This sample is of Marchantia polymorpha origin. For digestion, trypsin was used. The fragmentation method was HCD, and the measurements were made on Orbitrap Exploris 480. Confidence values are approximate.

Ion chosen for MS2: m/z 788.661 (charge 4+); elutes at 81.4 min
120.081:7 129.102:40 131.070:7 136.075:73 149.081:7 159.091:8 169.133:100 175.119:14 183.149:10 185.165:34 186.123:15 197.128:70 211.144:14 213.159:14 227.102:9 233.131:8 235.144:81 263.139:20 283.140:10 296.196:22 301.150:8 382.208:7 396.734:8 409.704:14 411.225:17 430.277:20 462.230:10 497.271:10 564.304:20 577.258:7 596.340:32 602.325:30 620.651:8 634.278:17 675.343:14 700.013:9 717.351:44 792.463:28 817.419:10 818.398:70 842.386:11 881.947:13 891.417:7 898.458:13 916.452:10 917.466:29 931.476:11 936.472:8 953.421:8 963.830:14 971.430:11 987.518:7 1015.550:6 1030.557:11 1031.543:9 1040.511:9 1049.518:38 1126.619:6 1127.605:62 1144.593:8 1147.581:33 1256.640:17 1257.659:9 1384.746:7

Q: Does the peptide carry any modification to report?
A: Yes - deamidation on N24.

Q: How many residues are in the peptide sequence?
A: Its length is 30 residues.

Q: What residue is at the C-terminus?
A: R, that is, arginine.

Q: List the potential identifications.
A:
#1 YVPVVDGKPVPEGTEAEKEPLVTN[+0.9840]GDALAR: high

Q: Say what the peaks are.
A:
ion	m/z
y1	175.12
y4	430.28
y6	602.33
y7	717.35
y8	818.40
y8²⁺	409.70
y9	917.47
y10	1030.56
y11	1127.61
y11²⁺	564.30
y12	1256.64
y13	1384.75
y18²⁺	936.47
y20²⁺	1049.52
y20³⁺	700.01
y22²⁺	1147.58
y26³⁺	898.46
y27³⁺	931.48
y28³⁺	963.83
b2	263.14
y20-H2O²⁺	1040.51
a2	235.14
internal VP-CO	169.13
internal PL-CO	183.15
internal LV-CO	185.17
internal GK	186.12
internal VP	197.13
internal PL	211.14
internal LV	213.16
internal PE	227.10
internal VPV	296.20
internal DGK	301.15
internal PVVD	411.23
internal PVVDGK	596.34
imm(Y)	136.08

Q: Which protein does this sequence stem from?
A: ADP,ATP carrier protein (AXG93_3491s1200, A0A176VMV4), residues 667 to 696.

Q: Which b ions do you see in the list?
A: b2.